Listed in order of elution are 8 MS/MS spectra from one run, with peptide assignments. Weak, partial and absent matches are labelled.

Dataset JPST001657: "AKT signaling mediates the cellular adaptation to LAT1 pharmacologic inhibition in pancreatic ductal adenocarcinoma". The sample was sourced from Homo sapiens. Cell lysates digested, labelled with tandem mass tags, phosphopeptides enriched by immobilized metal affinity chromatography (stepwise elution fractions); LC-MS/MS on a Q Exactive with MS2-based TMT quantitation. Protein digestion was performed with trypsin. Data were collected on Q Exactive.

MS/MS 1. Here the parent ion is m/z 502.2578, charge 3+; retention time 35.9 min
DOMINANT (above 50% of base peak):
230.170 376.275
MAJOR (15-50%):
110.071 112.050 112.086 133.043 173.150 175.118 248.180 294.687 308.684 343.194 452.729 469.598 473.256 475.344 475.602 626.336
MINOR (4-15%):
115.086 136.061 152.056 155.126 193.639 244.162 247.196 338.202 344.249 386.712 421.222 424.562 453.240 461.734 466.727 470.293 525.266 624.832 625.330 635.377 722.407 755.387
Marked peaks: 376.275 = y1, 475.344 = y2, 635.377 = y3, 722.407 = y4, 193.639 = b1 2+, 244.162 = b2 2+, 308.684 = b3 2+, 470.293 = b2-NH3, 343.194 = b4-H3PO4 2+, 386.712 = b5-H3PO4 2+, 466.727 = b6-H3PO4 2+, 469.598 = precursor-H3PO4 3+, 112.086 = immonium R-NH3, 133.043 = immonium C(cam), 230.170 = whole tag
Sequence: (tmt)-RTES(ph)SC(cam)VK(tmt)
Probability: 98%
Mods: a TMT 6/10/11-plex tag on the N-terminus, phosphorylation on S4, carbamidomethylation on C6 and a TMT 6/10/11-plex tag on K8; Molecular formula: C53[13C]8H108N15[15N]2O22PS; Mass error: -0.4 ppm; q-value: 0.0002; Taxon: Homo sapiens; Precursor neutral mass: 1503.752 Da; Order not fixed by the main ion series: none

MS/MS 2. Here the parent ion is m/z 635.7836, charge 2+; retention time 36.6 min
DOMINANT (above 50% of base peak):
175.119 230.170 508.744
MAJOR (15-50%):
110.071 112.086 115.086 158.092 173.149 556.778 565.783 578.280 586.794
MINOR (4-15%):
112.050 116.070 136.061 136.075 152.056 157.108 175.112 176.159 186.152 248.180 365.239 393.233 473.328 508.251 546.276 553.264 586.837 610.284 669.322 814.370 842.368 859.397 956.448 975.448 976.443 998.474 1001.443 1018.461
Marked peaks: 175.119 = y1, 393.233 = b1, 553.264 = b2, 610.284 = b3, 157.108 = y1-H2O, 158.092 = y1-NH3, 842.368 = b5-H3PO4, 998.474 = b6-H3PO4, 365.239 = a1, 586.794 = precursor-H3PO4 2+, 112.086 = immonium R-NH3, 136.075 = immonium Y, 230.170 = whole tag
Sequence: (tmt)-YC(cam)GS(ph)YRR
Probability: 98%
Mods: a TMT 6/10/11-plex tag on the N-terminus, carbamidomethylation on C2 and phosphorylation on S4; Molecular formula: C48[13C]4H81N15[15N]O17PS; Mass error: -0.2 ppm; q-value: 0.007; Taxon: Homo sapiens; Precursor neutral mass: 1269.553 Da; Order not fixed by the main ion series: S4-R6

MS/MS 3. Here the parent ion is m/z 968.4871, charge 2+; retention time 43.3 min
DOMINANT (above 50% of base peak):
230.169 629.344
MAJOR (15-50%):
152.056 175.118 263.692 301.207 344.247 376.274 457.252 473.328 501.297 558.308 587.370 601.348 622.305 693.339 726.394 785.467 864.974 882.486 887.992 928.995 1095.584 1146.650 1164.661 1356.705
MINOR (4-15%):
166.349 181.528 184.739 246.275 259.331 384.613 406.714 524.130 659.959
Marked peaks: 376.274 = y1, 587.370 = y3, 785.467 = y5, 622.305 = b4, 693.339 = b5, 558.308 = b4-CH4SO, 629.344 = b5-CH4SO, 726.394 = b6-CH4SO, 230.169 = whole tag
Sequence: (tmt)-M(ox)TGSAPPPS(ph)PTPNK(tmt)
Probability: 85%
Mods: a TMT 6/10/11-plex tag on the N-terminus, oxidation on M1, phosphorylation on S9 and a TMT 6/10/11-plex tag on K14; Molecular formula: C75[13C]8H137N18[15N]2O28PS; Mass error: +0.9 ppm; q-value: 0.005; Taxon: Homo sapiens; Precursor neutral mass: 1934.960 Da; Order not fixed by the main ion series: M1-S4, P6-S9, P10-T11, P12-N13

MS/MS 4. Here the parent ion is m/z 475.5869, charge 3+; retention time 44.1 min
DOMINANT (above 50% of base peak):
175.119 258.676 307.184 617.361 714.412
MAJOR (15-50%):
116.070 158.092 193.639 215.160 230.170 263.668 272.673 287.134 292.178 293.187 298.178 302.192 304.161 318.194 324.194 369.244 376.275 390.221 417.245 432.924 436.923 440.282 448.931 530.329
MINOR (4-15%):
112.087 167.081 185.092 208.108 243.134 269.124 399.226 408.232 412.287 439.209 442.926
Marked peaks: 175.119 = y1, 304.161 = y2, 417.245 = y3, 530.329 = y4, 617.361 = y5, 714.412 = y6, 193.639 = b1 2+, 272.673 = b3 2+, 158.092 = y1-NH3, 287.134 = y2-NH3, 440.282 = b2-NH3, 263.668 = b3-H2O 2+, 307.184 = b4-H3PO4 2+, 399.226 = b6-H3PO4 2+, 439.209 = b6-H2O 2+, 442.926 = precursor-H3PO4 3+, 167.081 = internal-PS-H2O, 185.092 = internal-PS, 243.134 = internal-IE, 298.178 = internal-PSL, 112.087 = immonium R-NH3, 230.170 = whole tag
Sequence: (tmt)-RASS(ph)PSLIER
Probability: 75%
Next best: (tmt)-RAS(ph)SPSLIER - 25%
Taxon: Homo sapiens; Precursor neutral mass: 1423.739 Da

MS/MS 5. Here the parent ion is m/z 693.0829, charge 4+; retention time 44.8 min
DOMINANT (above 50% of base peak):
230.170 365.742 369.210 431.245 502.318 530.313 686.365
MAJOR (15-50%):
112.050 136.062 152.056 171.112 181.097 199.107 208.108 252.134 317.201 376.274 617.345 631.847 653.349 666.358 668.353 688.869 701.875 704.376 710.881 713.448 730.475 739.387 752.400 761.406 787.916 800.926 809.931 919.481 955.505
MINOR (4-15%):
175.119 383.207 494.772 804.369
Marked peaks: 376.274 = y1, 730.475 = y4, 365.742 = y4 2+, 317.201 = b1, 431.245 = b2, 530.313 = b3, 617.345 = b4, 704.376 = b5, 713.448 = y4-NH3, 631.847 = y10-H3PO4 2+, 710.881 = y12-H3PO4 2+, 761.406 = y13-H3PO4 2+, 809.931 = y14-H3PO4 2+, 686.365 = b5-H2O, 955.505 = b8-H3PO4, 502.318 = a3, 171.112 = internal-PT-CO, 181.097 = internal-PT-H2O, 199.107 = internal-PT, 230.170 = whole tag
Sequence: (tmt)-SNVSSPAT(ph)PTASSS(ph)SSTTPTRK(tmt)
Probability: 20%
Next best: (tmt)-SNVSSPAT(ph)PTASSSS(ph)STTPTRK(tmt) - 15%; (tmt)-SNVSSPAT(ph)PTASS(ph)SSSTTPTRK(tmt) - 15%; (tmt)-SNVSSPAT(ph)PTASSSSS(ph)TTPTRK(tmt) - 10%
Precursor neutral mass: 2768.302 Da

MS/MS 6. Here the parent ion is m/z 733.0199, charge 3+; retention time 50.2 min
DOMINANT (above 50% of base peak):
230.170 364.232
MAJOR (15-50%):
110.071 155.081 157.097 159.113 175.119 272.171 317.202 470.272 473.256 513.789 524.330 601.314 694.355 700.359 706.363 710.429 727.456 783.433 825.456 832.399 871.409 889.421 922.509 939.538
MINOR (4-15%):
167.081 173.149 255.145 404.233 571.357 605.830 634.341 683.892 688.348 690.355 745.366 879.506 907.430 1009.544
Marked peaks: 175.119 = y1, 272.171 = y2, 727.456 = y6, 364.232 = y6 2+, 939.538 = y8, 470.272 = y8 2+, 513.789 = y9 2+, 605.830 = y11 2+, 634.341 = y12 2+, 706.363 = y14 2+, 317.202 = b1, 404.233 = b2, 255.145 = y2-NH3, 524.330 = y4-NH3, 710.429 = y6-NH3, 825.456 = y7-NH3, 922.509 = y8-NH3, 1009.544 = y9-NH3, 473.256 = b3-H2O, 601.314 = b4-H2O, 688.348 = b5-H3PO4, 745.366 = b6-H3PO4, 832.399 = b7-H3PO4, 889.421 = b8-H3PO4, 700.359 = precursor-H3PO4 3+, 155.081 = internal-GP, 230.170 = whole tag
Sequence: (tmt)-SSSQS(ph)GSGPSSPDSVLRPR
Probability: 45%
Next best: (tmt)-SSS(ph)QSGSGPSSPDSVLRPR - 30%; (tmt)-SSSQSGS(ph)GPSSPDSVLRPR - 20%
Taxon: Homo sapiens; Precursor neutral mass: 2196.038 Da

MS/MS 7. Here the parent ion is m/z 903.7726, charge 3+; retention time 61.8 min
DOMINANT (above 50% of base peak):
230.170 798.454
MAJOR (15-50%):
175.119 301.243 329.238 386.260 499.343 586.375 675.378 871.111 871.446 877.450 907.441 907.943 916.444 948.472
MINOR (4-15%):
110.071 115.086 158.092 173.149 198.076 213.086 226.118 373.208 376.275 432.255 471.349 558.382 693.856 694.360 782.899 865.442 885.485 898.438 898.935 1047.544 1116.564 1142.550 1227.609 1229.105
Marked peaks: 175.119 = y1, 432.255 = y4, 675.378 = y7, 948.472 = y10, 1047.544 = y11, 329.238 = b1, 386.260 = b2, 499.343 = b3, 586.375 = b4, 798.454 = b6, 885.485 = b7, 158.092 = y1-NH3, 1116.564 = y12-H3PO4, 693.856 = y14-H3PO4 2+, 907.441 = y19-H3PO4 2+, 782.899 = b14-H3PO4 2+, 301.243 = a1, 471.349 = a3, 558.382 = a4, 871.111 = precursor-H3PO4 3+, 213.086 = internal-PD, 226.118 = internal-PAG, 230.170 = whole tag, 694.360 = y14-H3PO4 2+ iso1, 871.446 = precursor-H3PO4 3+ iso1, 907.943 = y19-H3PO4 2+ iso1
Sequence: (tmt)-VGLSPDSPAGDRNS(ph)VGSEGSVGSIR
Probability: 99%
Mods: a TMT 6/10/11-plex tag on the N-terminus and phosphorylation on S14; Molecular formula: C105[13C]4H183N33[15N]O44P; Mass error: -0.4 ppm; Taxon: Homo sapiens; Precursor neutral mass: 2708.296 Da; Order not fixed by the main ion series: P5-D6, P8-S14, G16-E18, G19-V21, G22-I24

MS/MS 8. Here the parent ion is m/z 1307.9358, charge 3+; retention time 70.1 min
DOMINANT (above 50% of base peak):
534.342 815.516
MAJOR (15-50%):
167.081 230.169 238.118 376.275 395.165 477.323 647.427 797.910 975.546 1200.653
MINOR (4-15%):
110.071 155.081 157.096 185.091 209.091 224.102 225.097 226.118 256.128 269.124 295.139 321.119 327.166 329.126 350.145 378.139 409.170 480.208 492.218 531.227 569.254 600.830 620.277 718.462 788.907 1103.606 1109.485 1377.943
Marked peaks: 376.275 = y1, 477.323 = y2, 534.342 = y3, 647.427 = y4, 718.462 = y5, 815.516 = y6, 975.546 = y7, 1103.606 = y9, 1200.653 = y10, 600.830 = y10 2+, 569.254 = b6, 1109.485 = b11, 797.910 = y16-H3PO4 2+, 409.170 = b4-H2O, 480.208 = b5-H2O, 155.081 = internal-PG, 157.096 = internal-PS-CO, 167.081 = internal-PS-H2O, 185.091 = internal-PS, 225.097 = internal-SH, 226.118 = internal-APG, 238.118 = internal-PSA-H2O, 256.128 = internal-PSA, 269.124 = internal-PGGG, 327.166 = internal-PSAA, 329.126 = internal-AC(cam)P, 110.071 = immonium H, 230.169 = whole tag
Sequence: (ac)-AEPSAATQSHSISSSSFGAEPSAPGGGGS(ph)PGAC(cam)PALGTK(tmt)
Probability: 80%
Precursor neutral mass: 3920.786 Da